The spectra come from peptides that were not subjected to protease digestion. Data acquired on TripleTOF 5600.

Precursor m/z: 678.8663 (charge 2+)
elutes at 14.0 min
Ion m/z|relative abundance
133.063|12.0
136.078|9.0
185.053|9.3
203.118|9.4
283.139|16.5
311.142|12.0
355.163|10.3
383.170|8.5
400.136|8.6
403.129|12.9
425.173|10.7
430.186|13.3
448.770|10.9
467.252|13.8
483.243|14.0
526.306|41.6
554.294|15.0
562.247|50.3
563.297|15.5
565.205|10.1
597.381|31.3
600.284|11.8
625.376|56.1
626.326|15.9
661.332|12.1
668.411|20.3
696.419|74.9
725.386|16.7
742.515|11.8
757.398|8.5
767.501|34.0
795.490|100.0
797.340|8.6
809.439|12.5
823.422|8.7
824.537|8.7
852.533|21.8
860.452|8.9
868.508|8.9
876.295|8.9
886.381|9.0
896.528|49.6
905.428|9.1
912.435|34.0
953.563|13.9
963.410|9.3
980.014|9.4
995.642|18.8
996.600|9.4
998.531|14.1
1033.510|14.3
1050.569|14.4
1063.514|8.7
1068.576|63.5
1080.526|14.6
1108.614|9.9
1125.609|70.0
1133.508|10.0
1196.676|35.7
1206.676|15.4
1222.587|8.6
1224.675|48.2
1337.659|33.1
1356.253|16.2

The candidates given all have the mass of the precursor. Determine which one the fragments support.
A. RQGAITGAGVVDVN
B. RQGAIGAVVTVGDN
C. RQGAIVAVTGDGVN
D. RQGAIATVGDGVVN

Option C: RQGAIVAVTGDGVN.

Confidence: very high, 99%
Fragment assignments: y1+ = 133.063; b9++ = 448.770; b5+ = 526.306; b12-H2O++ = 554.294; y6+ = 562.247; b12++ = 563.297; a6+ = 597.381; b6+ = 625.376; y7+ = 661.332; b7+ = 696.419; a8+ = 767.501; b8+ = 795.490; b9+ = 896.528; b10+ = 953.563; y11-NH3+ = 998.531; b11-H2O+ = 1050.569; b11+ = 1068.576; b12-NH3+ = 1108.614; b12+ = 1125.609; a13+ = 1196.676; b13-H2O+ = 1206.676; b13+ = 1224.675